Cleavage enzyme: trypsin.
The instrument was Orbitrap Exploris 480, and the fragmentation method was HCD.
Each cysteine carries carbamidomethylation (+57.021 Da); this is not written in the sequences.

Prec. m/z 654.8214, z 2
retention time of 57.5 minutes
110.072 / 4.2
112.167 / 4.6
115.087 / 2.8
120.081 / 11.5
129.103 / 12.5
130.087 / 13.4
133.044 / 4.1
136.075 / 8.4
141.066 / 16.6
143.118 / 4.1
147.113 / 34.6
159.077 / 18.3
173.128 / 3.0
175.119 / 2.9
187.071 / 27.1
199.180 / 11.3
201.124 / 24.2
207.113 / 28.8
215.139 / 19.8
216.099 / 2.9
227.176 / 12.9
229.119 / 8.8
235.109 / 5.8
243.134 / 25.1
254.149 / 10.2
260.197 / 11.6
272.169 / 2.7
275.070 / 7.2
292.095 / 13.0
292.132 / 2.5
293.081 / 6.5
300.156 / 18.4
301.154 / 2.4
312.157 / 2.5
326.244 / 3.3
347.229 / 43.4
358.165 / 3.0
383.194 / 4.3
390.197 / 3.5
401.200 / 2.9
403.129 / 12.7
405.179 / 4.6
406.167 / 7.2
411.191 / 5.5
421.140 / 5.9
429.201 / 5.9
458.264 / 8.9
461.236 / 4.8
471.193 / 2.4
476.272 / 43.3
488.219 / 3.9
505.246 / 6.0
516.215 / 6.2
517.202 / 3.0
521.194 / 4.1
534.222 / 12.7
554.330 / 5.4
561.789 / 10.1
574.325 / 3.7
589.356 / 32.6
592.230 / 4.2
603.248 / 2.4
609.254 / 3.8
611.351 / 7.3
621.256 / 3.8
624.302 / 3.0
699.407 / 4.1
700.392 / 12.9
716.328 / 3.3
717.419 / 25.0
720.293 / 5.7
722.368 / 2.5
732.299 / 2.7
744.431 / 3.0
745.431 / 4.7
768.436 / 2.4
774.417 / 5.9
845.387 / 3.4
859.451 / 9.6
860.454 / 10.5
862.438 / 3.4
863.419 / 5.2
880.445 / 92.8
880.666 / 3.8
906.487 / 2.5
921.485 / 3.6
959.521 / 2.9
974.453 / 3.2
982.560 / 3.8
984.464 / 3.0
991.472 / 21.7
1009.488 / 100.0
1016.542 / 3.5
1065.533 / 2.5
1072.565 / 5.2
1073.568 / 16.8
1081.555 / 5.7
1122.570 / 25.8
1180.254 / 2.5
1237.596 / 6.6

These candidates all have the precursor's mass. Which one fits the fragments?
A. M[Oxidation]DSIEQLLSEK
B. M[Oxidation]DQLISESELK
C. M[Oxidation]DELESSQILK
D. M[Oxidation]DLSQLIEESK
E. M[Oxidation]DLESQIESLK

Pick E, M[Oxidation]DLESQIESLK.

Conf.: 0.99
Labelled peaks: y1-H2O = 129.103, y1-NH3 = 130.087, y1 = 147.113, y2 = 260.197, b3-CH4SO = 312.157, y3 = 347.229, y4-H2O = 458.264, y4 = 476.272, y5 = 589.356, b5 = 592.230, y6-H2O = 699.407, y6-NH3 = 700.392, y6 = 717.419, b6 = 720.293